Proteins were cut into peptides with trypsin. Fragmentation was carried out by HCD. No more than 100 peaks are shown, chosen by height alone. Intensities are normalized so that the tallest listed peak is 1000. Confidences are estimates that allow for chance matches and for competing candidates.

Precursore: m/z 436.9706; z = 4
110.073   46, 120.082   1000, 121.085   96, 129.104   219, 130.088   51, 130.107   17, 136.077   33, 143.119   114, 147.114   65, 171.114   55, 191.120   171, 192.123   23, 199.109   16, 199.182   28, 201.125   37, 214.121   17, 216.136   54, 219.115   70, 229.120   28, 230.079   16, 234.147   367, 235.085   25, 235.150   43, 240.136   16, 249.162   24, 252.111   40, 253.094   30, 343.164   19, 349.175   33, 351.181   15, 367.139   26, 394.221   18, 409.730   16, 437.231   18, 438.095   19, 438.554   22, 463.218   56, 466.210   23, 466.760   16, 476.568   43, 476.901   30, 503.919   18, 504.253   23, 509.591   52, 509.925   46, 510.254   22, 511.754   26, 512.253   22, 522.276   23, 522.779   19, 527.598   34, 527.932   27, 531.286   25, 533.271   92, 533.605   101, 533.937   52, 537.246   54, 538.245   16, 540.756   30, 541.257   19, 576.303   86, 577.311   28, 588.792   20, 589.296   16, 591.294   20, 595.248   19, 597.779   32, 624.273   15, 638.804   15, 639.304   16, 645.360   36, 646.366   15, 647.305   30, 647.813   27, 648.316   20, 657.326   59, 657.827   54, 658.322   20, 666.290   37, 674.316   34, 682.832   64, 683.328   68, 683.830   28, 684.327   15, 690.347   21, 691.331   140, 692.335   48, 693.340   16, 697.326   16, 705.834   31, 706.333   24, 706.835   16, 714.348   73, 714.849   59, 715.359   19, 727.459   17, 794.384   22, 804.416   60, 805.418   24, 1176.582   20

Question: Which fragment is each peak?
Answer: 110.073 H immonium, 120.082 F immonium, 121.085 F immonium M+1, 129.104 y1-H2O, 130.088 y1-NH3, 130.107 y1-H2O M+1, 143.119 int. AV-CO, 147.114 y1, 171.114 int. AV, 191.120 a2, 192.123 a2 M+1, 201.125 int. LD-CO, 214.121 int. VN, 216.136 y2-H2O, 219.115 b2, 229.120 int. LD, 230.079 int. ND, 234.147 y2, 235.150 y2 M+1, 252.111 int. NH, 253.094 int. HD, 343.164 int. DLN, 349.175 y3, 351.181 int. VNH, 367.139 int. NHD, 463.218 y4, 466.210 int. VNHD, 466.760 y8++, 476.568 y12+++, 476.901 y12+++ M+1, 509.591 y13+++, 509.925 y13+++ M+1, 522.276 y9-H2O++, 522.779 y9-H2O++ M+1, 531.286 y9++, 533.271 y14+++, 533.605 y14+++ M+1, 533.937 y14+++ M+2, 576.303 y5, 577.311 y5 M+1, 588.792 y10++, 589.296 y10++ M+1, 657.326 y11++, 657.827 y11++ M+1, 691.331 y6, 692.335 y6 M+1, 693.340 y6 M+2, 705.834 y12-NH3++, 706.333 y12-NH3++ M+1, 706.835 y12-NH3++ M+2, 714.348 y12++, 714.849 y12++ M+1, 804.416 y7, 805.418 y7 M+1, 1176.582 y10

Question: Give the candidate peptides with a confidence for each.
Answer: FAVNHDEKLDLNDSK
Match confidence: high

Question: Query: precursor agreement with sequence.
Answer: The calculated m/z comes out at 436.9680, for an error of +6.0 ppm.

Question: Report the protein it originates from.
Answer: Rho GTPase-activating protein 12 (ARHGAP12, Q8IWW6), residues 705 to 719.